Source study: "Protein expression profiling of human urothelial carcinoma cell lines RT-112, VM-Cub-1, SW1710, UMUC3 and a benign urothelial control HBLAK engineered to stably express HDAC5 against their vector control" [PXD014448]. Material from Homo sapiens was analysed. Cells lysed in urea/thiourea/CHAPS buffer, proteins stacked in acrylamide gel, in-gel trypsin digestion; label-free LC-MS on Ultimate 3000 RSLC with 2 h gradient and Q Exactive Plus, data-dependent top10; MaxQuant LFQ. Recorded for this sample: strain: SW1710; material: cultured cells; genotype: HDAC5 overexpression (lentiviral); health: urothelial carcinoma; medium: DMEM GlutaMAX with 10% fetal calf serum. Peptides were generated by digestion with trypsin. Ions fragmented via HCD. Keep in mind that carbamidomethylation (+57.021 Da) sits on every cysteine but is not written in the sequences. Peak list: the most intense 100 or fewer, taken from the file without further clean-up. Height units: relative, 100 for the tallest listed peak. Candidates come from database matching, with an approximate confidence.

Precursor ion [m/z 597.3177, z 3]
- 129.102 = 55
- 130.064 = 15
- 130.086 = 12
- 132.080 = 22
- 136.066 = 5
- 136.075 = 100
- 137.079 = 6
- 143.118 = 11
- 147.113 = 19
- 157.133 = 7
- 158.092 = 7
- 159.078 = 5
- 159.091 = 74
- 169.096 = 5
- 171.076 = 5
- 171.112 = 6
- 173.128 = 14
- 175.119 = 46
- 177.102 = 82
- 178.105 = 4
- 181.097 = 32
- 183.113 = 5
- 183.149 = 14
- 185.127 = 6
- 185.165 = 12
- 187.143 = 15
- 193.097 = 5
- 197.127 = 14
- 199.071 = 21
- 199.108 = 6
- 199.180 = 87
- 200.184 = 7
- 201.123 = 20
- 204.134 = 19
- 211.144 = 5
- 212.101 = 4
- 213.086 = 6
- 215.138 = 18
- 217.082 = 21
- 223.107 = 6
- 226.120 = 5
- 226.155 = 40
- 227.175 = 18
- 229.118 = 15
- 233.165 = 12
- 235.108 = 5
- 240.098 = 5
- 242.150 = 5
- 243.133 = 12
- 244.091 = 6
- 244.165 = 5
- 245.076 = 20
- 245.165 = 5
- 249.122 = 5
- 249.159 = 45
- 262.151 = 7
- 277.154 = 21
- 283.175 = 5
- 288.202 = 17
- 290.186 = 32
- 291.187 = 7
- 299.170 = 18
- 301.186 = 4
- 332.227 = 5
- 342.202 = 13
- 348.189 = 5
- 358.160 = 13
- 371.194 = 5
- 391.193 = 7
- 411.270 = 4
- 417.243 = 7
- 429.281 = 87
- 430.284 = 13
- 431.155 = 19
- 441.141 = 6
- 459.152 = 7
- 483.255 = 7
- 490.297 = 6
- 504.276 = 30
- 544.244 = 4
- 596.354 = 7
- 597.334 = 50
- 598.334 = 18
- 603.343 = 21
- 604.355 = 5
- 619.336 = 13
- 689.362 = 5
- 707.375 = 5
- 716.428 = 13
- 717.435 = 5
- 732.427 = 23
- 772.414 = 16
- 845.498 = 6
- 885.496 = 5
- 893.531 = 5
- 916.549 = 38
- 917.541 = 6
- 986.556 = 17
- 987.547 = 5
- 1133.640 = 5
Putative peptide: LLDEWFTLDEVPKGK
Estimated probability: 99%
Calculated monoisotopic mass: 1788.9298 Da | Share of listed intensity explained: 30% | Cleavages seen: 9 of 14 | Protein match: Extended synaptotagmin-2 (ESYT2, A0FGR8) | Protein positions: 484-498 | Taxon: Homo sapiens | Measured neutral mass: 1788.931 Da | Residues the ladder does not order: E4-F6, D9-V11
Ion assignments:
m/z 129.102: y1-H2O
m/z 130.086: y1-NH3
m/z 147.113: y1
m/z 159.091: imm(W)
m/z 199.180: a2
m/z 200.184: a2 isotope
m/z 204.134: y2
m/z 227.175: b2
m/z 283.175: int PKG
m/z 332.227: y3
m/z 342.202: b3
m/z 358.160: int LDE
m/z 411.270: y4-H2O
m/z 429.281: y4
m/z 430.284: y4 isotope
m/z 431.155: int DEW
m/z 772.414: y7
m/z 885.496: y8
m/z 986.556: y9